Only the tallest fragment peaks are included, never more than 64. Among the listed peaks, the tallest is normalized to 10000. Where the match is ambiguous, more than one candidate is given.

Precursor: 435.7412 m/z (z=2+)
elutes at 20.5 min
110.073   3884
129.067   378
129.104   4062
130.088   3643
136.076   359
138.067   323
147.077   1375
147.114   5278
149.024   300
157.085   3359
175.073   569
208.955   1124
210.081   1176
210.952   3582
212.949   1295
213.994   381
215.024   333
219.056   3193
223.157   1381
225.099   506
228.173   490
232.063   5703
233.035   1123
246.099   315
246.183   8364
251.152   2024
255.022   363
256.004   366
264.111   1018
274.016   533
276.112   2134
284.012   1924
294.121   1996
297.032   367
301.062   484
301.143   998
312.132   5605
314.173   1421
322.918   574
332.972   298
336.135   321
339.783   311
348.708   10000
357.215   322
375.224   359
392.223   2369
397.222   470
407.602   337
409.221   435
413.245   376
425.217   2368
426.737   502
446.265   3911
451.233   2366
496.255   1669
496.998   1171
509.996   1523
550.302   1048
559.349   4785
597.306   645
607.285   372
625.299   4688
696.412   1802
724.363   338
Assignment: SSHIAEVK (0.99)
PTMs: none
Protein match: Homeobox protein Mohawk (MKX, Q8IYA7)
Location: 335-342
Residues whose order the peaks leave open: none
Fragment annotation: H immonium = 110.073, y1-H2O = 129.104, y1-NH3 = 130.088, a2 = 147.077, y1 = 147.114, b2 = 175.073, int. HI-CO = 223.157, int. SH = 225.099, y2-H2O = 228.173, y2 = 246.183, int. HI = 251.152, b3-H2O = 294.121, b3 = 312.132, int. IAE = 314.173, y6++ = 348.708, y3-H2O = 357.215, y3 = 375.224, y7++ = 392.223, a4 = 397.222, int. SHIA = 409.221, int. IAEV = 413.245, b4 = 425.217, precursor-H2O++ = 426.737, y4 = 446.265, int. HIAE = 451.233, b5 = 496.255, y5 = 559.349, a6 = 597.306, b6-H2O = 607.285, b6 = 625.299, y6 = 696.412, b7 = 724.363

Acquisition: The sample is from Homo sapiens. Cleaved with trypsin. The technique used to fragment the peptides was HCD.